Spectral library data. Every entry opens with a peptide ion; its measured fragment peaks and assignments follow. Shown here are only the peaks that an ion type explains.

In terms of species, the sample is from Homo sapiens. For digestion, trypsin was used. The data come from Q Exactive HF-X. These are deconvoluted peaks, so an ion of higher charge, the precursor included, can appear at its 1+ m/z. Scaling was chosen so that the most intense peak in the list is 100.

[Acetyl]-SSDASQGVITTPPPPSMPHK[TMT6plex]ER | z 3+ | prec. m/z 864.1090
167.118:3 [internal PP-CO]
171.113:3 [internal TP-CO]
175.119:5 [y1]
185.092:2 [internal PS]
195.113:6 [internal PP]
199.071:1 [b2-H2O]
199.108:3 [internal TP]
203.066:3 [internal SD]
216.098:2 [internal SQ]
230.170:8 [whole tag]
273.119:4 [internal SQG]
274.103:5 [internal SDA]
278.150:2 [internal TPP-H2O]
282.145:2 [internal PPS]
285.156:3 [internal QGV]
296.161:2 [internal TPP]
314.098:12 [b3-H2O]
332.109:19 [b3]
372.188:2 [internal SQGV]
385.135:2 [b4-H2O]
403.146:20 [b4]
472.167:4 [b5-H2O]
490.177:7 [b5]
600.226:3 [b6-H2O]
657.247:4 [b7-H2O]
675.258:25 [b7]
774.324:2 [b8]
801.935:2 [y12^2]
895.532:9 [y5]
1210.656:27 [y8]
1290.683:6 [y9-NH3]
1307.708:100 [y9]
1404.761:83 [y10]
1484.791:2 [y11-NH3]
1501.816:79 [y11]
1816.991:3 [y14]
Probability correct: 99%

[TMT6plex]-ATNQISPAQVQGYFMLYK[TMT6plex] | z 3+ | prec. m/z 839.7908
101.071:15 [immonium Q]
120.081:34 [immonium F]
136.076:67 [immonium Y]
230.170:100 [whole tag]
297.156:42 [internal PAQ]
376.276:90 [y1]
539.339:57 [y2]
644.357:43 [b4]
652.424:29 [y3]
757.441:49 [b5]
783.465:20 [y4]
826.460:11 [b6-H2O]
844.473:79 [b6]
930.533:17 [y5]
1012.561:14 [b8]
1140.622:14 [b9]
1150.616:16 [y7]
Probability correct: 99%

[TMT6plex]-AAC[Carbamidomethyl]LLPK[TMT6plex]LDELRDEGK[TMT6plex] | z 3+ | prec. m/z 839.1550
230.170:16 [whole tag]
273.213:2 [a1]
301.207:3 [b1]
372.244:2 [b2]
376.276:5 [y1]
433.297:2 [y2]
532.275:3 [b3]
562.341:2 [y3]
645.360:3 [b4]
683.429:1 [internal PK[TMT6plex]LD]
758.444:4 [b5]
946.552:5 [y6]
1075.595:8 [y7]
1440.865:3 [b9]
1758.017:8 [y11]
1871.098:1 [y12]
1954.117:2 [b13]
2144.214:2 [y14]
2215.254:3 [y15]
2515.459:100 [parent]
Probability correct: 99%